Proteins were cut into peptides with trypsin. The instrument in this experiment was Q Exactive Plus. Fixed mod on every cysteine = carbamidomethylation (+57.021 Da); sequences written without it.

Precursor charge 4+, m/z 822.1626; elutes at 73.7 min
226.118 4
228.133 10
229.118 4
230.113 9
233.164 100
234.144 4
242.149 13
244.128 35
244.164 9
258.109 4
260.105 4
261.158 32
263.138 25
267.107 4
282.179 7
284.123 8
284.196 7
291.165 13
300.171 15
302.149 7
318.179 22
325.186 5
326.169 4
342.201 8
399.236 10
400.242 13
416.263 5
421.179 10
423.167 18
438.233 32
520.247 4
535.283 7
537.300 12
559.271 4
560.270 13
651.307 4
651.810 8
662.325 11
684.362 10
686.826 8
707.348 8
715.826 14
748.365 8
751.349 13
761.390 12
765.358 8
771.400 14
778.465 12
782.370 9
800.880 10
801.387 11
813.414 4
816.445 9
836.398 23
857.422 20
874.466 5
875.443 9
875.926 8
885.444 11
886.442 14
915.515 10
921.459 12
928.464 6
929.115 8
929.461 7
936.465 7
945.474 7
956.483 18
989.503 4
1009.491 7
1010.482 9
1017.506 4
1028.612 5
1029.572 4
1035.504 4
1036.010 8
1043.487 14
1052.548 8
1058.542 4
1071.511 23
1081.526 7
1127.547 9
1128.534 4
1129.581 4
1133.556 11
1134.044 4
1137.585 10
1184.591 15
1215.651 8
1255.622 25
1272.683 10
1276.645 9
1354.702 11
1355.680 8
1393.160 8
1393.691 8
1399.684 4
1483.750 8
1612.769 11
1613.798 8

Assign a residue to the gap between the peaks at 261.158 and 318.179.
Measured gap 57.021 versus residue mass 57.021: a match to glycine (G).

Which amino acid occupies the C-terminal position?
Lysine [K].

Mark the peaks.
y2 +SK 234.144 | y3 +G 291.165 | y4 +F 438.233 | y5 +V 537.300 | y6 +F 684.362 | y7 +S 771.400 | y8 +N 885.444 | y9 +A 956.483 | y10 +D 1071.511 | y11 +L 1184.591 | y12 +A 1255.622 | y13 +V 1354.702 | y14 +E 1483.750 | y15 +E 1612.769 | b2 +FL 261.158 | b3 +G 318.179 | y19-NH3^2+ 1010.482 | b3-H2O 300.171 | a2 233.164 | int. GLA 242.149 | int. LAP 282.179 | int. APD 284.123 | int. LGL 284.196 | int. PDAH 421.179 | int. PDAHV 520.247

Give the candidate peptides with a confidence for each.
FLGLAPDAHVIDSTVHEEVALDANSFVFGSK
Certainty: very high, 99%

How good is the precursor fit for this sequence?
The calculated m/z is 822.1661, so the error is -4.3 ppm.